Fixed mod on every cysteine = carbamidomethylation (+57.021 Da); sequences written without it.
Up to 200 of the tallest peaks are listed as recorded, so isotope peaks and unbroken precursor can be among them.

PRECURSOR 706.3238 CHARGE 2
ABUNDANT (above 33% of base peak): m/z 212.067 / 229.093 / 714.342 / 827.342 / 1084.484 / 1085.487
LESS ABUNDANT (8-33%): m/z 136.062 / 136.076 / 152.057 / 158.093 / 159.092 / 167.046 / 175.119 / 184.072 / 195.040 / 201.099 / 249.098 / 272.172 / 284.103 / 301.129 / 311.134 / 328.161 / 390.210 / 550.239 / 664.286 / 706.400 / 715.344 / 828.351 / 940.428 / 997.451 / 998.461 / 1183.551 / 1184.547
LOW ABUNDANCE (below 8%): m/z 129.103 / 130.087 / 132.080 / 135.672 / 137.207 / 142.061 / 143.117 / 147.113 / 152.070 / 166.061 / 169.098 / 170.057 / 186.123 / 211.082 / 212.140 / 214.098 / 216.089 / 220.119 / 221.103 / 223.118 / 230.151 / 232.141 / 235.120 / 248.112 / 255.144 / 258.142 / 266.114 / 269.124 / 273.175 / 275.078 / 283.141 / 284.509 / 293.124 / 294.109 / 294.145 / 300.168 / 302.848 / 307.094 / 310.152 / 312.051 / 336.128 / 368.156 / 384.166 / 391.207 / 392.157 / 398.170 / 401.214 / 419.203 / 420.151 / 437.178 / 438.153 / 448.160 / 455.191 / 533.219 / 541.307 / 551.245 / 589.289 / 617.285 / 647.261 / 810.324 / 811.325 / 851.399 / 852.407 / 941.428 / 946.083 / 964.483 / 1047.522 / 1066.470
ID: NNVSGIYNCGTGR (99%)
Modifications: only the fixed ones
Explained intensity: 53%
Bond coverage: 10 of 12
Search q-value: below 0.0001
From protein: ADP-L-glycero-D-manno-heptose-6-epimerase (hldD, B4F132)
Organism: Proteus mirabilis
Measured neutral mass: 1410.633 Da
Order not shown by the fragments: G10-T11
Peaks accounted for: 175.12 y1, 232.14 y2, 390.21 y4, 550.24 y5, 664.29 y6, 827.34 y7, 940.43 y8, 997.45 y9, 1084.48 y10, 1183.55 y11, 229.09 b2, 328.16 b3, 158.09 y1-NH3, 533.22 y5-NH3, 647.26 y6-NH3, 810.32 y7-NH3, 1066.47 y10-H2O, 211.08 b2-H2O, 212.07 b2-NH3, 310.15 b3-H2O, 311.13 b3-NH3, 398.17 b4-NH3, 455.19 b5-NH3, 201.10 a2, 300.17 a3, 258.14 internal SGI, 275.08 internal NC, 136.08 immonium Y, 551.25 y5 iso1, 811.33 y7-NH3 iso1, 828.35 y7 iso1, 941.43 y8 iso1, 998.46 y9 iso1, 1085.49 y10 iso1, 1184.55 y11 iso1
Probable co-eluting peptide: WNM(+15.99)LHPSEEPR (2+, m/z 706.32): 272.17 y2, 301.13 b2, 401.21 y3, 617.29 y5, 714.34 y6, 851.40 y7, 964.48 y8

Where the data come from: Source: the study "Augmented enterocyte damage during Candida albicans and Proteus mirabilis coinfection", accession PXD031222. Organisms in this study: Candida albicans and Proteus mirabilis HI4320. Experimental condition: strain: HI4320; medium: KBM cell culture medium; treatment: none (unconditioned medium); time: 5 h. Protease: trypsin. Analysis was carried out on Q Exactive HF.